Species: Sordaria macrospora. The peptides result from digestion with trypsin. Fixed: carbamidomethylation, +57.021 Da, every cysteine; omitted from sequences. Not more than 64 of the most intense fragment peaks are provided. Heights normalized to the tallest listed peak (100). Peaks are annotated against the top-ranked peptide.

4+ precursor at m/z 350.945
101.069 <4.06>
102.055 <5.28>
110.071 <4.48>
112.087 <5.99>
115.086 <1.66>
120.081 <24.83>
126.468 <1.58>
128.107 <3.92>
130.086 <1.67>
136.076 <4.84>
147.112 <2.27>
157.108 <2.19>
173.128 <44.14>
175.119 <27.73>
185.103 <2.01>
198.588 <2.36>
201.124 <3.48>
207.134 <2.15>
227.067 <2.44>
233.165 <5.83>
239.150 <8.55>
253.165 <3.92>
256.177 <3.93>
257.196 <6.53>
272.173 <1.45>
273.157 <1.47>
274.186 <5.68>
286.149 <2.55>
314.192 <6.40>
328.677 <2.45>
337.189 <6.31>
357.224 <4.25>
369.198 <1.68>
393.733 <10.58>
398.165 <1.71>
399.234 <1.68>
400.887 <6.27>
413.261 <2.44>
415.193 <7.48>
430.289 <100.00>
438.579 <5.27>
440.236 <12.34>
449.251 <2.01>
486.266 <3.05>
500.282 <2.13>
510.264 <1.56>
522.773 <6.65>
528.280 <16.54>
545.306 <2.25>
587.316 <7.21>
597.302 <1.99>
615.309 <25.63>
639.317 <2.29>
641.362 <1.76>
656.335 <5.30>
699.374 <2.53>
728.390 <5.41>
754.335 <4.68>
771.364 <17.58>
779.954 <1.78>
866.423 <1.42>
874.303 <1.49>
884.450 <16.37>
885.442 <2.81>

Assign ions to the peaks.
y1 (175.119) | y3 (430.289) | y4 (545.306) | y4++ (273.157) | y5++ (337.189) | y6++ (393.733) | y8++ (522.773) | y9+++ (400.887) | y10+++ (438.579) | b2 (201.124) | b3 (357.224) | b4 (486.266) | b5 (615.309) | b6 (728.390) | y1-H2O (157.108) | y2-NH3 (314.192) | y3-NH3 (413.261) | y3-NH3++ (207.134) | y4-NH3 (528.280) | y5-NH3 (656.335) | y5-NH3++ (328.677) | y7-H2O++ (449.251) | b5-H2O (597.302) | a2 (173.128) | a5 (587.316) | internal VR (256.177) | internal RE (286.149) | internal LRE (399.234) | internal REE (415.193) | immonium E (102.055) | immonium R-NH3 (112.087)

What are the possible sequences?
SLREELQDVRR
Match confidence: very high, 99%

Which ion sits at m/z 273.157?
The signal at m/z 273.157 corresponds to y4++, namely the last 4 residues (DVRR), charge 2+.